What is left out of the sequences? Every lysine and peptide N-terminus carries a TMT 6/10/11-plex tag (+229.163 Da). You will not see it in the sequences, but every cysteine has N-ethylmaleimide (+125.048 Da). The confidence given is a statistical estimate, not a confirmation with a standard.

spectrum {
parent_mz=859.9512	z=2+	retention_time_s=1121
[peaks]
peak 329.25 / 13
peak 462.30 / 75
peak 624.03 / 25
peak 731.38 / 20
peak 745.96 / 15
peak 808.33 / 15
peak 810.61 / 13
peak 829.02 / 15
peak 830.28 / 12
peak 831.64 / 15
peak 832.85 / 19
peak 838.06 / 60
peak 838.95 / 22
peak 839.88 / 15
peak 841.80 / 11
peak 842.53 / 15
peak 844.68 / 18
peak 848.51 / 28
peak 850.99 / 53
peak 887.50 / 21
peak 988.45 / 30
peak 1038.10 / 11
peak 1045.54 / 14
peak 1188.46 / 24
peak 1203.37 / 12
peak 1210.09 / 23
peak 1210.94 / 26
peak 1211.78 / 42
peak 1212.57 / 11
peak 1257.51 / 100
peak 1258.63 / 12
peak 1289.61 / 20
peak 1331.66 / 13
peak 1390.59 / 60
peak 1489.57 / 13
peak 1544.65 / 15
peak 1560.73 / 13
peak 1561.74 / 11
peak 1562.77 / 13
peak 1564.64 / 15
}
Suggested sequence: VTTGGNQTGPN(+0.98)SSIR
Confidence: confident
Formula: C67[13C]4H120N21[15N]O27; Matched intensity: 48%; Bonds covered: 8 of 14; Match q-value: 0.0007; From protein: Mitochondrial antiviral-signaling protein (Mavs, Q8VCF0); Position in protein: 372-386; Stretches of unproven order: G4-Q7, P10-N11, S12-I14
Interpreted peaks: 329.25 = b1 | 462.30 = y4 | 731.38 = y7 | 850.99 = precursor-H2O++ | 887.50 = b7 | 988.45 = b8 | 1045.54 = b9 | 1188.46 = y12 | 1257.51 = b11 | 1258.63 = b11 13C | 1289.61 = y13 | 1390.59 = y14 | 1544.65 = b14

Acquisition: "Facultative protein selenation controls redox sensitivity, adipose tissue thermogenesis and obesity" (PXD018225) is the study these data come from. This one is from Mus musculus. The protease used was trypsin. The instrument was LTQ Orbitrap Velos, and the fragmentation method was CID. MS2 resolution: low (0.5 m/z tolerance).